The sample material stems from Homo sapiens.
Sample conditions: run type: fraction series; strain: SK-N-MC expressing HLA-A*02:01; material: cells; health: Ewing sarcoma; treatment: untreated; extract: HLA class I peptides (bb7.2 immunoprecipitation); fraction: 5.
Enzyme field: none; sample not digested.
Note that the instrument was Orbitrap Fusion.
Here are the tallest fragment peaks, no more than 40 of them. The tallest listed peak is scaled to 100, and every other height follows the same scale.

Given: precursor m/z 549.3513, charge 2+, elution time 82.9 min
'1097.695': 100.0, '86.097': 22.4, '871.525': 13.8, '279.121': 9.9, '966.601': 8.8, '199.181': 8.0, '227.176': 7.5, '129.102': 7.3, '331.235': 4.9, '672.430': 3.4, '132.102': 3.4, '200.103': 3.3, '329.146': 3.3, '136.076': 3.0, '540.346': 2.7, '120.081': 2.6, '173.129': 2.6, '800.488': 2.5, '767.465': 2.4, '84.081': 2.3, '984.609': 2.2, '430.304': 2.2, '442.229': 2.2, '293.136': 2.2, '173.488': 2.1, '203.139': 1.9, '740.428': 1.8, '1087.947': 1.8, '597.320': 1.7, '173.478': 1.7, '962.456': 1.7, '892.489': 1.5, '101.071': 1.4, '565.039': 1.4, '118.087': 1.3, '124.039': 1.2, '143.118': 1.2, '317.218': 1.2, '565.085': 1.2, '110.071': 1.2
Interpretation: ILAQEIVKAL (99%)
Calculated monoisotopic mass: 1096.6856 Da | Mass error: +2.2 ppm | Intensity explained: 79% | Bond coverage: 8 of 9 | Protein match: SUMO-activating enzyme subunit 1 (SAE1, Q9UBE0) | Residues: 309-318 | Species: Homo sapiens
Annotated peaks: 84.081: imm(K-NH3), 86.097: imm(L/I), 101.071: imm(Q), 132.102: y_1, 199.181: a_2, 203.139: y_2, 227.176: b_2, 329.146: internal AQE, 331.235: y_3, 430.304: y_4, 442.229: internal LAQE, 540.346: prec-H2O++, 672.430: y_6, 767.465: b_7, 800.488: y_7, 871.525: y_8, 966.601: b_9, 984.609: y_9, 1097.695: prec